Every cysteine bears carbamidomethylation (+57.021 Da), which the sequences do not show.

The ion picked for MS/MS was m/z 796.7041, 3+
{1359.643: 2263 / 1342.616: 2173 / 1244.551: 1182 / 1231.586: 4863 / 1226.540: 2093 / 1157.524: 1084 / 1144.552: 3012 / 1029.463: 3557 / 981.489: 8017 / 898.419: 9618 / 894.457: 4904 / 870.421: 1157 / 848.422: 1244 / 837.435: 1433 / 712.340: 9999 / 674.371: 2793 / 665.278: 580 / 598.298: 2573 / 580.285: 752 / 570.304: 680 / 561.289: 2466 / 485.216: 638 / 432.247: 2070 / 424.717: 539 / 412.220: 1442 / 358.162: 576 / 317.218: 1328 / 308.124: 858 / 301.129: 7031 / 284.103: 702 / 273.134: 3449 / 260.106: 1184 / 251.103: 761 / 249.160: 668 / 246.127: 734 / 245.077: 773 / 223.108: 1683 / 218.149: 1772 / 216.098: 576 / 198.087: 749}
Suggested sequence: HYPSINWMQSYSGYLEDVAK
Reliability: 0.99
Other contenders: none in contention
Modified residues: none | Molecular formula: C109H154N26O33S | Matched intensity: 95% | Source protein: A-type ATP synthase subunit A (atpA, A0A060HN08) | Location: 427-446 | Species: Nitrososphaera viennensis | Neutral mass: 2387.090 Da
Marked peaks:
  198.087 internal QS-18
  216.098 internal QS
  218.149 y2
  223.108 internal SY-28
  245.077 internal ED
  251.103 internal SY
  260.106 internal MQ
  273.134 a2
  301.129 b2
  308.124 internal YSG
  317.218 y3
  358.162 internal LED
  412.220 internal PSIN
  432.247 y4
  485.216 b4
  561.289 y5
  570.304 a5
  580.285 b5-18
  598.298 b5
  674.371 y6
  712.340 b6
  837.435 y7
  870.421 a7
  894.457 y8
  898.419 b7
  981.489 y9
  1029.463 b8
  1144.552 y10
  1157.524 b9
  1226.540 b10-18
  1231.586 y11
  1244.551 b10
  1342.616 y12-17
  1359.643 y12

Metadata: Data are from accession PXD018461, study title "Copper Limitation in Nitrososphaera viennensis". The origin of the sample is Nitrososphaera viennensis EN76. Sample details: strain: EN76; material: cells; treatment: copper limitation (TETA chelator); time: 13 days; extract: TRIzol protein extract. Enzyme used for proteolysis: trypsin. For these measurements the instrument was Q Exactive Plus. Fragment peaks have been charge-reduced to 1+ wherever their charge could be determined.